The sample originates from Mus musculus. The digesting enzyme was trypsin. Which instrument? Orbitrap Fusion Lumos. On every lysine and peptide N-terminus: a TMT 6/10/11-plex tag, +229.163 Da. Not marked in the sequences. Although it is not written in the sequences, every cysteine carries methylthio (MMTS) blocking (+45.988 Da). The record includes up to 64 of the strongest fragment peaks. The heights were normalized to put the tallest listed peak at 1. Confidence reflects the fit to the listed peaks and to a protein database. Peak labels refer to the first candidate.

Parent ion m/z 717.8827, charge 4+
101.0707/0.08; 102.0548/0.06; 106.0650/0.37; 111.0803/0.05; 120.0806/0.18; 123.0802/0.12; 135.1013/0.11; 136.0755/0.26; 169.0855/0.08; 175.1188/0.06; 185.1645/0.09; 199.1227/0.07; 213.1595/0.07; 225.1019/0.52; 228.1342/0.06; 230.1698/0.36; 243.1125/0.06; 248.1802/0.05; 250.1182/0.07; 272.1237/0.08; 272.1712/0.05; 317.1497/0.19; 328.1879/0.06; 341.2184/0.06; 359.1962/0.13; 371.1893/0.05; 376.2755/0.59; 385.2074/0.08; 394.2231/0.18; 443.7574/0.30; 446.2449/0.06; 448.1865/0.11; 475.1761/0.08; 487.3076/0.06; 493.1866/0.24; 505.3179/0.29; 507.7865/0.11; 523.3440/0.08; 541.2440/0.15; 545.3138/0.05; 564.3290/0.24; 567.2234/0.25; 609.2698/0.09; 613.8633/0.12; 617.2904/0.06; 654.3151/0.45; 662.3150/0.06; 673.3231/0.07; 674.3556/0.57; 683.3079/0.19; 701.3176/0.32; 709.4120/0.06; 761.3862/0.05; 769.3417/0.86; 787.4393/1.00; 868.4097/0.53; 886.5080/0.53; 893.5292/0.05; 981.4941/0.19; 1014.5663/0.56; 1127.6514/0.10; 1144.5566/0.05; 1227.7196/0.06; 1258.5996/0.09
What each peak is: {"101.07": "Q immonium", "102.05": "E immonium", "136.08": "Y immonium", "185.16": "internal LV-CO", "213.16": "internal LV", "228.13": "internal VQ", "230.17": "cleaved tag", "272.12": "internal DGV", "328.19": "internal VID", "341.22": "internal LVQ", "376.28": "y1", "385.21": "internal VIDG", "446.24": "b2", "487.31": "y2-H2O", "505.32": "y2", "545.31": "b3", "654.32": "y3", "674.36": "b4", "769.34": "y4", "787.44": "b5", "868.41": "y5", "886.51": "b6", "981.49": "y6", "1014.57": "b7", "1127.65": "b8", "1144.56": "y7", "1258.60": "y8"}
Candidate sequences:
1. SEVELVQIVIDGVNYLVDCEK	confident, 99%
Modified residues: only the fixed ones
Monoisotopic mass: 2867.5066 Da
Precursor mass error: -1.7 ppm
From protein: Creatine kinase S-type, mitochondrial (Ckmt2, Q6P8J7)
Protein positions: 379-399
Order not shown by the fragments: S1-E2, V9-V13